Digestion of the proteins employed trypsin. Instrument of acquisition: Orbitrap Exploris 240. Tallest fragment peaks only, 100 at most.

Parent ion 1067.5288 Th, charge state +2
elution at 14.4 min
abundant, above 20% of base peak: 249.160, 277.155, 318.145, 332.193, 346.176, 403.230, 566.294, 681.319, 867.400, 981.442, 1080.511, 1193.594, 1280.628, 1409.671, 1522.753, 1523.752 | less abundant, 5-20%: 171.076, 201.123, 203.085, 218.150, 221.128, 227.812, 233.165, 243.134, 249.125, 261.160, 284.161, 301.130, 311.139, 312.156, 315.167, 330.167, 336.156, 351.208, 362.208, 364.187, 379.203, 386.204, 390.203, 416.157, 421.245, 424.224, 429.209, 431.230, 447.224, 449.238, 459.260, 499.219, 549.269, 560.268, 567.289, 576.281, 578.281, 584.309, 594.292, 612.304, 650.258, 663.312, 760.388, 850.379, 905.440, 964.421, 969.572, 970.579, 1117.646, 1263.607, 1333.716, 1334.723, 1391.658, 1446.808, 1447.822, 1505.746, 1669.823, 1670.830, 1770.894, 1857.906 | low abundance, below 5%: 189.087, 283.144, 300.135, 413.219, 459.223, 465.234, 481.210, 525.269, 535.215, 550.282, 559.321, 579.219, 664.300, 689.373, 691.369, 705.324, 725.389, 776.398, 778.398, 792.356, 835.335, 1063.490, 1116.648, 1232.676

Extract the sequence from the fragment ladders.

At charge 2+, a precursor m/z of 1067.5288 gives a neutral mass of 2133.043 Da.

y ions read from the C-terminal end; the starting point is water plus a proton (19.018):
y2 218.150: +199.132 = a gap that fits A + K (order open)
y3 332.193: +114.043 = N
y4 403.230: +71.037 = A
y5 566.294: +163.064 = Y
y6 681.319: +115.025 = D
y7 867.400: +186.081 = W
y8 981.442: +114.042 = N
y9 1080.511: +99.069 = V
y10 1193.594: +113.083 = L/I
y11 1280.628: +87.034 = S
y12 1409.671: +129.043 = E
y13 1522.753: +113.082 = L/I
y14 1669.823: +147.070 = F
y16 1857.906: +188.083 = a gap that fits S + T (order open)
From the last y ion to the intact peptide (MH+): 276.14 = a gap that fits L/I + Y (order open)

b series, read from the N-terminus, beginning at a proton (1.007):
b2 277.155: +276.148 = a gap that fits L/I + Y (order open)
b3 364.187: +87.032 = S
b4 465.234: +101.047 = T
b5 612.304: +147.070 = F
b6 725.389: +113.085 = L/I

These singly charged ions give only part of the sequence: [gap 276.148]STFLESLVNWDYAN[gap 199.132]. L = Leu or Ile.

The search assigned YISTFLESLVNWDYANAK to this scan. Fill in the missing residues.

276.148 = YI (calculated 276.147)
199.132 = AK (calculated 199.132)
Whole peptide: calculated 2133.042 Da, measured 2133.043.

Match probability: 0.99
Peak assignments:
249.16  a(2)+
981.44  y(8)+
1280.63  y(11)+
1080.51  y(9)+
277.16  b(2)+
1409.67  y(12)+
566.29  y(5)+
681.32  y(6)+
318.15  internal STF-H2O
1523.75  y(13)+ 13C
1522.75  y(13)+
403.23  y(4)+
332.19  y(3)+
867.40  y(7)+
1193.59  y(10)+
346.18  b(3)-H2O+
447.22  b(4)-H2O+
336.16  internal STF
449.24  internal ISTF
1670.83  y(14)+ 13C
612.30  b(5)+
594.29  b(5)-H2O+
218.15  y(2)+
364.19  b(3)+
584.31  a(5)+
416.16  internal NWD
1857.91  y(16)+
1669.82  y(14)+
1391.66  y(12)-H2O+
243.13  internal LE
549.27  y(5)-NH3+
261.16  internal FL
249.13  internal TF
315.17  y(3)-NH3+
171.08  internal ST-H2O
301.13  internal NW
221.13  internal TF-CO
390.20  internal FLE
362.21  internal TFL
201.12  y(2)-NH3+
1263.61  y(11)-NH3+
233.17  internal FL-CO
964.42  y(8)-NH3+
312.16  internal LES-H2O
663.31  y(6)-H2O+
386.20  y(4)-NH3+
330.17  internal LES
850.38  y(7)-NH3+
1063.49  y(9)-NH3+
664.30  y(6)-NH3+
579.22  internal NWDY
189.09  internal ST
725.39  b(6)+
465.23  b(4)+